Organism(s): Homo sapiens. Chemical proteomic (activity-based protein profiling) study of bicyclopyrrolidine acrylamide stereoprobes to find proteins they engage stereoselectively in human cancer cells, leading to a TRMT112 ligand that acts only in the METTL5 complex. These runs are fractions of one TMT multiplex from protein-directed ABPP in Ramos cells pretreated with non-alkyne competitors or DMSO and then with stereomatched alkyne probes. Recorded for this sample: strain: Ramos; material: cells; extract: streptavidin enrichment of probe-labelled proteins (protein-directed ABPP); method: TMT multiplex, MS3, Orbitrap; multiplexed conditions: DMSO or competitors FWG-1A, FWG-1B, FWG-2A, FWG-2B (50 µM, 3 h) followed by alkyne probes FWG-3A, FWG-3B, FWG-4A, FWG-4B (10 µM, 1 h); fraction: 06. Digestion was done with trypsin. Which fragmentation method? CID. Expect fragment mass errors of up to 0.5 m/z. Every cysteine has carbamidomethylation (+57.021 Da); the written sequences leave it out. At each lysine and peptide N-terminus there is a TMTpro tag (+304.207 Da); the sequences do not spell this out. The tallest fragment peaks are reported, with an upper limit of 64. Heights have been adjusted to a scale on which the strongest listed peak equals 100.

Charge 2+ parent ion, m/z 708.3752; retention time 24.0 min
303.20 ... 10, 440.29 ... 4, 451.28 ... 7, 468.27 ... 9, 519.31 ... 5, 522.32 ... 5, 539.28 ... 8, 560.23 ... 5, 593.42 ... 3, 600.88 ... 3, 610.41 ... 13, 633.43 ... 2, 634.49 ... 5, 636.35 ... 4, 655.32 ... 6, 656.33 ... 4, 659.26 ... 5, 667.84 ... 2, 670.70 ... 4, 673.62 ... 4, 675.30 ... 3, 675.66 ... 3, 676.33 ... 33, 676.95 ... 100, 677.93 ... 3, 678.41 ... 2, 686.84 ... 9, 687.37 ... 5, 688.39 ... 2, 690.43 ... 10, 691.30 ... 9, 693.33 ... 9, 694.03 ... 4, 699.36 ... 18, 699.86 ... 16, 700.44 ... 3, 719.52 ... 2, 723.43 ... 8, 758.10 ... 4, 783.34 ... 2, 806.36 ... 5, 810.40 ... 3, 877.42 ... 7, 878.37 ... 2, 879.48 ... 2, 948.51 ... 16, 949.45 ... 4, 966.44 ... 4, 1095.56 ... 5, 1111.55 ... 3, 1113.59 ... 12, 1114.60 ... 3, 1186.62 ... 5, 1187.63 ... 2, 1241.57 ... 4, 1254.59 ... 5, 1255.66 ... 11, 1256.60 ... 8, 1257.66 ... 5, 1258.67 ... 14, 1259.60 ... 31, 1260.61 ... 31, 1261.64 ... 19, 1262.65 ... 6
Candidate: YAAISSSEQR
Estimated confidence: confident
Modified residues: only the fixed ones | Elemental formula: C54[13C]7H99N15[15N]2O21 | Calculated mass: 1414.7377 Da | Precursor mass error: -1.3 ppm | Bond coverage: 8 of 9 | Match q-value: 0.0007 | Protein: RNA polymerase II elongation factor ELL (ELL, P55199) | Protein's organism: Homo sapiens | Measured neutral mass: 1414.736 Da | Order not fixed by the main ion series: S7-E8
Ion assignments:
303.20 ... 10 <y2+>, 440.29 ... 4 <a1+>, 451.28 ... 7 <?>, 468.27 ... 9 <b1+>, 519.31 ... 5 <y4+>, 522.32 ... 5 <?>, 539.28 ... 8 <b2+>, 560.23 ... 5 <?>, 593.42 ... 3 <?>, 600.88 ... 3 <?>, 610.41 ... 13 <b3+>, 633.43 ... 2 <?>, 634.49 ... 5 <?>, 636.35 ... 4 <?>, 655.32 ... 6 <?>, 656.33 ... 4 <?>, 659.26 ... 5 <?>, 667.84 ... 2 <?>, 670.70 ... 4 <?>, 673.62 ... 4 <?>, 675.30 ... 3 <y6-H2O+>, 675.66 ... 3 <?>, 676.33 ... 33 <y6-NH3+>, 676.95 ... 100 <?>, 677.93 ... 3 <?>, 678.41 ... 2 <?>, 686.84 ... 9 <?>, 687.37 ... 5 <?>, 688.39 ... 2 <?>, 690.43 ... 10 <?>, 691.30 ... 9 <?>, 693.33 ... 9 <y6+>, 694.03 ... 4 <?>, 699.36 ... 18 <p-H2O++>, 699.86 ... 16 <?>, 700.44 ... 3 <?>, 719.52 ... 2 <?>, 723.43 ... 8 <b4+>, 758.10 ... 4 <?>, 783.34 ... 2 <?>, 806.36 ... 5 <y7+>, 810.40 ... 3 <b5+>, 877.42 ... 7 <y8+>, 878.37 ... 2 <y8+ isotope>, 879.48 ... 2 <?>, 948.51 ... 16 <y9+>, 949.45 ... 4 <y9+ isotope>, 966.44 ... 4 <b7-H2O+>, 1095.56 ... 5 <b8-H2O+>, 1111.55 ... 3 <?>, 1113.59 ... 12 <b8+>, 1114.60 ... 3 <b8+ isotope>, 1186.62 ... 5 <?>, 1187.63 ... 2 <?>, 1241.57 ... 4 <b9+>, 1254.59 ... 5 <?>, 1255.66 ... 11 <?>, 1256.60 ... 8 <?>, 1257.66 ... 5 <?>, 1258.67 ... 14 <?>, 1259.60 ... 31 <?>, 1260.61 ... 31 <?>, 1261.64 ... 19 <?>, 1262.65 ... 6 <?>